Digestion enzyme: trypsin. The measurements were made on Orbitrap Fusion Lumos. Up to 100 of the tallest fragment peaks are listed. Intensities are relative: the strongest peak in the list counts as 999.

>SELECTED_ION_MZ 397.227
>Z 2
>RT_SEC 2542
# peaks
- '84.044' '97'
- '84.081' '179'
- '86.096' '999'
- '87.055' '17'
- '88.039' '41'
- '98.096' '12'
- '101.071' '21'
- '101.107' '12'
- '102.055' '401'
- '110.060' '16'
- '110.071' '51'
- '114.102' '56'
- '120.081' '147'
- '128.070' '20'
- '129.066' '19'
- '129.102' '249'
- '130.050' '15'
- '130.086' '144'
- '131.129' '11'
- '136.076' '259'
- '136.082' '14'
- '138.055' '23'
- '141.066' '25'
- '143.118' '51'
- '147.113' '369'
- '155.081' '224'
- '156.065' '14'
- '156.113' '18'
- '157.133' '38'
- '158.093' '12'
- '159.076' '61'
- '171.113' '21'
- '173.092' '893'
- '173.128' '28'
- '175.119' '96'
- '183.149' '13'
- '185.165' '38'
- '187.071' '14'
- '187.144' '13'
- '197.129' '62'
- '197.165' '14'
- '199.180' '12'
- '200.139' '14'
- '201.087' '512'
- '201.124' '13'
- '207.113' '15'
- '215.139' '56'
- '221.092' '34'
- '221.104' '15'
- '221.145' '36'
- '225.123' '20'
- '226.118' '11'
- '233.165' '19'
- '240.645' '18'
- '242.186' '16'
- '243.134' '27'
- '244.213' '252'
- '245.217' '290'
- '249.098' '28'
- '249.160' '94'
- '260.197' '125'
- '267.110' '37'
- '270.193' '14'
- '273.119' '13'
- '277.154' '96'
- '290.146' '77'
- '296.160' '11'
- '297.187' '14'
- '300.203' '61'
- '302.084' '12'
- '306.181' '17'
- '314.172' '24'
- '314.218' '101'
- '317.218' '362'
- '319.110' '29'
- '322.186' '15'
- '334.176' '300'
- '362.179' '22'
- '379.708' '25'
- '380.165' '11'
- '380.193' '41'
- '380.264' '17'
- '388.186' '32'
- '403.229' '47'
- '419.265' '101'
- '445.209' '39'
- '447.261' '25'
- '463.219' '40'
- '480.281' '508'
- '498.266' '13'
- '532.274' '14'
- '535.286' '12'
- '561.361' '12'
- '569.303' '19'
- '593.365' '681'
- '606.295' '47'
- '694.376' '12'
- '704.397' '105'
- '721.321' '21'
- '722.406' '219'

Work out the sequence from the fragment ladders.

In neutral form, the 2+ precursor at m/z 397.227 has a mass of 792.439 Da.

Here is the y series, read from the C-terminus and starting from water plus a proton (19.018):
y1 147.113: +128.095 = K
y2 260.197: +113.084 = L/I
y3 317.218: +57.021 = G
y4 480.281: +163.063 = Y
y5 593.365: +113.084 = L/I
y6 722.406: +129.041 = E
Remaining mass between the last y ion and MH+: 71.04 = A

Reading from the N-terminal end, the b series starts at a proton (1.007):
b2 201.087: +200.080 = a gap (could be A + E, in either order)
b3 314.172: +113.085 = L/I

The peptide in the match is AEIYGIK, at 792.438 Da by calculation. Telling L from I takes more than these masses.

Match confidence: near certain, 99%
Annotation:
| m/z | ion |
|---|---|
| 147.113 | y_1 |
| 260.197 | y_2 |
| 317.218 | y_3 |
| 480.281 | y_4 |
| 240.645 | y_4^2 |
| 593.365 | y_5 |
| 297.187 | y_5^2 |
| 722.406 | y_6 |
| 201.087 | b_2 |
| 314.172 | b_3 |
| 129.102 | y_1-18 |
| 130.086 | y_1-17 |
| 242.186 | y_2-18 |
| 704.397 | y_6-18 |
| 296.160 | b_3-18 |
| 173.092 | a_2 |
| 143.118 | int(GI-28) |
| 171.113 | int(GI) |
| 215.139 | int(EI-28) |
| 221.092 | int(YG) |
| 225.123 | int(EI-18) |
| 243.134 | int(EI) |
| 249.160 | int(IY-28) |
| 277.154 | int(IY) |
| 334.176 | int(IYG) |
| 447.261 | int(IYGI) |
| 463.219 | int(EIYG) |
| 84.044 | imm. E-18 |
| 84.081 | imm. K-17 |
| 86.096 | imm. L/I |
| 101.107 | imm. K |
| 102.055 | imm. E |
| 136.076 | imm. Y |